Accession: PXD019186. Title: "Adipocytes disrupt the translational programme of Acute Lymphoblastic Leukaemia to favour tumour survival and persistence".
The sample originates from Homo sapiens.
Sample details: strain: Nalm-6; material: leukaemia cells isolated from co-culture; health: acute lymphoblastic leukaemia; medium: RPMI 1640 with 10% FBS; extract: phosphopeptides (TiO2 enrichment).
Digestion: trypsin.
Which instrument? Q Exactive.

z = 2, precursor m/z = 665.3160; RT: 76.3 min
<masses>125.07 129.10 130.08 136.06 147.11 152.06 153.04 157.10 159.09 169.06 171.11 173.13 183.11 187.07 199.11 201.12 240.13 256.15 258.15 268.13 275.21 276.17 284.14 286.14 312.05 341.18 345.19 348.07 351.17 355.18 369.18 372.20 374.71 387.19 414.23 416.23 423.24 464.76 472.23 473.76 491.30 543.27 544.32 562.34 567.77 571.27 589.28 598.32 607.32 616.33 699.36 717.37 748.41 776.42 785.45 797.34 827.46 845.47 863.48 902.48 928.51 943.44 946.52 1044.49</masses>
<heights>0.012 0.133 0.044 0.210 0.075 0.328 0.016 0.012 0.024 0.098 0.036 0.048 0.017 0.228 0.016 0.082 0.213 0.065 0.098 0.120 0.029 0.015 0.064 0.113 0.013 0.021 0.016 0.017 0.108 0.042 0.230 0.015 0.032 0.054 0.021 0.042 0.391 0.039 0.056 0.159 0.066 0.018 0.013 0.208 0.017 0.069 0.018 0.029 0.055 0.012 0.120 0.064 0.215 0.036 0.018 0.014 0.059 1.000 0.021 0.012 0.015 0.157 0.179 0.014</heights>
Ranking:
#1 EGVTPWAS(+79.97)FKK - 99%
Modified residues: phosphorylation on S8; Error: +0.6 ppm; Explained intensity: 73%; Cleavages seen: 6 of 10; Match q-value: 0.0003; Source protein: A-kinase anchor protein 12 (AKAP12, Q02952); Protein positions: 605-615; Measured neutral mass: 1328.617 Da; Residues the ladder does not order: E1-G2, P5-A7, S8-F9
Assigned peaks: 845.47 [y7-H3PO4]; 423.24 [y7-H3PO4^2]; 369.18 [b4-H2O]; 187.07 [b2]; 748.41 [y6-H3PO4]; 562.34 [y5-H3PO4]; 946.52 [y8-H3PO4]; 473.76 [y8-H3PO4^2]; 943.44 [y7]; 129.10 [y1-H2O]; 268.13 [b3-H2O]; 286.14 [b3]; 258.15 [a3]; 169.06 [b2-H2O]; 201.12 [int. VT]; 147.11 [y1]; 571.27 [y4-H2O]; 491.30 [y4-H3PO4]; 256.15 [int. PW-CO]; 284.14 [int. PW]; 472.23 [y7^2]; 387.19 [b4]; 173.13 [int. VT-CO]; 130.08 [y1-NH3]; 355.18 [int. PWA]; 171.11 [int. TP-CO]; 374.71 [y6-H3PO4^2]; 275.21 [y2]; 589.28 [y4]; 543.27 [b10-H3PO4^2]; 183.11 [int. VT-H2O]; 199.11 [int. TP]; 276.17 [int. FK]; 797.34 [int. PWAS(+79.97)FK]; 1044.49 [y8]; 616.33 [precursor-H3PO4^2]; 157.10 [int. GV]